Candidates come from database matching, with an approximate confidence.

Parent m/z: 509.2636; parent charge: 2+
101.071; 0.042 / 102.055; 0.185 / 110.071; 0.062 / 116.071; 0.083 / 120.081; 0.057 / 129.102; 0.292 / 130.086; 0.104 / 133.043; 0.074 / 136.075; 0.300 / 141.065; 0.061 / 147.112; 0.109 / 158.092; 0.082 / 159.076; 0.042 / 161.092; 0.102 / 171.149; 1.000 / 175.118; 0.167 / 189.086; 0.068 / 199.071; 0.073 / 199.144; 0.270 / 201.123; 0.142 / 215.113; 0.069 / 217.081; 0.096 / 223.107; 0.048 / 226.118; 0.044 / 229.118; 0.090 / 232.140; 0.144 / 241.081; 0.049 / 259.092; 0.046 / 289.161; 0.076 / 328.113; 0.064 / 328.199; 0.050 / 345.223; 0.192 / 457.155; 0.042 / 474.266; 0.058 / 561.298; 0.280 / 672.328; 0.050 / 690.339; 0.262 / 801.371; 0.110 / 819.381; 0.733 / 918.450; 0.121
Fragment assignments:
imm E: 102.055
y1-NH3: 158.092
a2: 171.149
y1: 175.118
int ES-CO: 189.086
int ES-H2O: 199.071
b2: 199.144
int VE-CO: 201.123
y2-NH3: 215.113
int ES: 217.081
int VE: 229.118
y2: 232.140
int EE-H2O: 241.081
int EE: 259.092
y3-NH3: 328.199
y3: 345.223
y4: 474.266
y5: 561.298
y6-H2O: 672.328
y6: 690.339
y7-H2O: 801.371
y7: 819.381
y8: 918.450
Proposed sequence: VVEESELGR
Posterior probability: 99%
Mods: none
Formula: C42H72N12O17
Precursor mass error: -1.2 ppm
Intensity explained: 73%
Cleavages seen: 8 of 8
Protein: Complement component C9 (C9, Q62930)
Protein positions: 144-152
Order not fixed by the main ion series: none

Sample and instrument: In terms of species, the sample is from Rattus norvegicus. Digestion: trypsin.